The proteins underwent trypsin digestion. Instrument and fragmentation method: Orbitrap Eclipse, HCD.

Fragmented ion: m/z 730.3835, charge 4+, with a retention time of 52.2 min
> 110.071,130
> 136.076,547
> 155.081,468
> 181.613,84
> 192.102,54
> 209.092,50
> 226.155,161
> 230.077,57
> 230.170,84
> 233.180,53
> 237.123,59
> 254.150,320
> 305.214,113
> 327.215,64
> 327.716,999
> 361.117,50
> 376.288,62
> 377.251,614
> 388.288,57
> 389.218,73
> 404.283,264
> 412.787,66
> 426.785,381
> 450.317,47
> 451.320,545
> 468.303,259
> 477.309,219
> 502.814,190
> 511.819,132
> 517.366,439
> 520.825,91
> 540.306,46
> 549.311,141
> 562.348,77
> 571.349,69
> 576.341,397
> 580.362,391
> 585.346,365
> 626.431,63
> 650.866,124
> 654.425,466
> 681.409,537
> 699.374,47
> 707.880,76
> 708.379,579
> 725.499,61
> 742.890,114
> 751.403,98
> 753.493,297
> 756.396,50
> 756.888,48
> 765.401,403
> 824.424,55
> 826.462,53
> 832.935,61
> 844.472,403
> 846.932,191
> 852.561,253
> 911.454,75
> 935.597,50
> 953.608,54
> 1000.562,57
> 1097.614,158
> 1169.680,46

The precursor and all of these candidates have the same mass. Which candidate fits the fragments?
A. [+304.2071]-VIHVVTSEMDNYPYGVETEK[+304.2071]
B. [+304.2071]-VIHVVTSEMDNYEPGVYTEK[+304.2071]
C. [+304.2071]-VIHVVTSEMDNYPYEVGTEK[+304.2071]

Option B, [+304.2071]-VIHVVTSEMDNYEPGVYTEK[+304.2071]. b and y ions with a match: 20 for A, 25 for B and 20 for C.

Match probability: 99%
Explained peaks: 327.72 b3²⁺; 377.25 b4²⁺; 708.38 b10²⁺; 136.08 imm(Y); 451.32 y1; 681.41 y3; 155.08 internal PG; 654.43 b3; 517.37 b2; 765.40 b11²⁺; 844.47 y4; 576.34 b8-H2O²⁺; 580.36 y2; 426.79 b5²⁺; 585.35 b8²⁺; 254.15 internal PGV; 753.49 b4; 404.28 b1; 468.30 b6-H2O²⁺; 852.56 b5; 477.31 b6²⁺; 846.93 b12²⁺; 1097.61 y7; 549.31 y7²⁺; 511.82 b7-H2O²⁺; 110.07 imm(H); 650.87 b9²⁺; 305.21 intact tag; 520.83 b7²⁺; 562.35 y2-H2O; 911.45 b13²⁺; 626.43 a3; 376.29 a1; 725.50 a4; 230.08 internal DN; 1000.56 y6; 953.61 b6; 826.46 y4-H2O; 935.60 b6-H2O; 361.12 internal MDN; 756.40 b11-H2O²⁺; 756.89 b11-NH3²⁺; 699.37 b10-H2O²⁺; 1169.68 b8; 540.31 y7-H2O²⁺